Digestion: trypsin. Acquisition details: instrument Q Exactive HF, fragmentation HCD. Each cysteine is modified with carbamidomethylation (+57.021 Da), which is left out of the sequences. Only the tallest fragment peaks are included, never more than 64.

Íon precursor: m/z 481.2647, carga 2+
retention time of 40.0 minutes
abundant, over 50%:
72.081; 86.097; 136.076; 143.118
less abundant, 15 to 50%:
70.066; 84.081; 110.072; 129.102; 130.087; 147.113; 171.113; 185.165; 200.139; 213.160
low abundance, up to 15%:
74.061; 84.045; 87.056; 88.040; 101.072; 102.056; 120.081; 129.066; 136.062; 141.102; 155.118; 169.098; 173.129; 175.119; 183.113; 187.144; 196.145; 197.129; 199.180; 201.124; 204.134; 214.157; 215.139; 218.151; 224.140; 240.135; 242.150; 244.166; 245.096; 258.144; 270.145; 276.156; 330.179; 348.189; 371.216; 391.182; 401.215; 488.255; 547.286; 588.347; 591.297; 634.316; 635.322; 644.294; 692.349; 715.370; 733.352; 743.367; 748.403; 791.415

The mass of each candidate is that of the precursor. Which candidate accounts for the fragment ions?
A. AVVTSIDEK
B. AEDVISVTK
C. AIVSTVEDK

Candidate A: AVVTSIDEK. For the b and y ions, the match counts are 7 for A, 1 for B and 3 for C.

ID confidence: 0.99
Explained peaks:
m/z 72.081: immonium V
m/z 74.061: immonium T
m/z 84.045: immonium E-H2O
m/z 84.081: immonium K-NH3
m/z 86.097: immonium L/I
m/z 88.040: immonium D
m/z 102.056: immonium E
m/z 129.102: y_1-H2O
m/z 130.087: y_1-NH3
m/z 143.118: a_2
m/z 147.113: y_1
m/z 171.113: b_2
m/z 173.129: internal VT-CO
m/z 183.113: internal VT-H2O
m/z 201.124: internal VT
m/z 258.144: y_2-H2O
m/z 276.156: y_2
m/z 391.182: y_3
m/z 591.297: y_5
m/z 692.349: y_6
m/z 791.415: y_7